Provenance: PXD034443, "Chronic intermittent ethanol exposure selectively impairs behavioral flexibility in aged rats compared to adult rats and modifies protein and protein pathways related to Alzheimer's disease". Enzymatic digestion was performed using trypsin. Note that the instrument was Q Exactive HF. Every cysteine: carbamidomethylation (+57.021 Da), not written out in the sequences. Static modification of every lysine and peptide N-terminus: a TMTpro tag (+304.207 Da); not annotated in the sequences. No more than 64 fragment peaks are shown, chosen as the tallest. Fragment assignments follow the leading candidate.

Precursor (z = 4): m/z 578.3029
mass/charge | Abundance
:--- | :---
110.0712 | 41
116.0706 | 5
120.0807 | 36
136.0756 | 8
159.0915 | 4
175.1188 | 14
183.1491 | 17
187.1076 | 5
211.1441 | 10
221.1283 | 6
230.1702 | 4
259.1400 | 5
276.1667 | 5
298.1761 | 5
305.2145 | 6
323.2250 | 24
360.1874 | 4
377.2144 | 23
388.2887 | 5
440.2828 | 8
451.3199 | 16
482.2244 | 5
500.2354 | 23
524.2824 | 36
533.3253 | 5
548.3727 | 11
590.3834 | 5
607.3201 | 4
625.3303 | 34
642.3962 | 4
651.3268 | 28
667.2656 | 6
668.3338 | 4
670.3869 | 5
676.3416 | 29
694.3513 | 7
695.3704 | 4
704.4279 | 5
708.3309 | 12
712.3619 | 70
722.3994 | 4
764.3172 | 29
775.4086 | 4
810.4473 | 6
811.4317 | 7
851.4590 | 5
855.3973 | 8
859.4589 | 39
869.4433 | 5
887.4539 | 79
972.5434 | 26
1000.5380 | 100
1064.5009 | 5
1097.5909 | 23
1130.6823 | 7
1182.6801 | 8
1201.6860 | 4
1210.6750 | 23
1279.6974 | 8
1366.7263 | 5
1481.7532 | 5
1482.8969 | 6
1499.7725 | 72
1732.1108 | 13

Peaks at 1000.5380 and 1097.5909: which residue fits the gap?
A gap of 97.0529 fits proline (P), residue mass 97.0528.

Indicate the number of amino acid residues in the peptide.
Peptide length = 19 residues.

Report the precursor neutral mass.
The m/z less the proton mass (1.00728), all multiplied by 4, is 2309.182 Da.

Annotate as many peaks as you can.
ion	m/z
H immonium	110.0712
F immonium	120.0807
y1+	175.1188
int. LP-CO	183.1491
int. VS	187.1076
int. LP	211.1441
y2-NH3+	259.1400
y2+	276.1667
int. PIS	298.1761
intact tag	305.2145
y3-NH3+	360.1874
y3+	377.2144
int. PISSD	500.2354
y4+	524.2824
y5-H2O+	607.3201
y5+	625.3303
b4+	651.3268
y6-H2O+	694.3513
y6+	712.3619
y7+	811.4317
a6+	859.4589
b6-H2O+	869.4433
b6+	887.4539
a7+	972.5434
b7+	1000.5380
b8+	1097.5909
a9+	1182.6801
b9+	1210.6750
b10-H2O+	1279.6974
b11-H2O+	1366.7263
b12-H2O+	1481.7532
b12+	1499.7725

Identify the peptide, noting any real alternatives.
SSGDVHLPISSDVSTFTTR (0.99)

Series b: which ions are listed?
b4, b6, b7, b8, b9 and b12.

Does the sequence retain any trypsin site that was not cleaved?
No, none.

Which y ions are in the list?
y1, y2, y3, y4, y5, y6 and y7.

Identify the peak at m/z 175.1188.
At m/z 175.1188: y1+, corresponding to the last residue (R), charge 1+.